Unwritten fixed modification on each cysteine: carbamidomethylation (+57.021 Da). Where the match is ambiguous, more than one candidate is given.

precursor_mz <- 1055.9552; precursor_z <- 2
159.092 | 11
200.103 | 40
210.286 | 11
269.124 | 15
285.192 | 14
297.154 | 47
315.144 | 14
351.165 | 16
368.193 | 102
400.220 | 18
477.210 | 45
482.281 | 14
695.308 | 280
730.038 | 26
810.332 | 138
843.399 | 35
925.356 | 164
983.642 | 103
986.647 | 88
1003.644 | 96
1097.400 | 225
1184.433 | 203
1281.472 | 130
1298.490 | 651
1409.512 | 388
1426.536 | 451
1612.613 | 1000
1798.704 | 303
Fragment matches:
ion	m/z
Imm-W	159.092
b3	200.103
internal WQ	315.144
b5	400.220
y3-17	477.210
y5	695.308
y6	810.332
y7	925.356
y9	1097.400
y10	1184.433
y11-17	1281.472
y11	1298.490
y12-17	1409.512
y12	1426.536
y13	1612.613
y15	1798.704
Interpretation: GAAISVWQNSGDDDSNW(diox)TR (good, 85%) or other (speculative, 15%)
Mods: dioxidation on W17
Explained intensity: 88%
Taxon: Chlamydomonas reinhardtii
Stretches of unproven order: G1-A3, G11-D12, S15-R19

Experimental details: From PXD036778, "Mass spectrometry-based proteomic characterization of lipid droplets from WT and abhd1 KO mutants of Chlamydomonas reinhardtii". Biological source: Chlamydomonas reinhardtii. Recorded for this sample: material: isolated lipid droplets; treatment: nitrogen starvation; genotype: abhd1-1 knockout. Protease for the digest: trypsin. MS instrument: Q Exactive HF.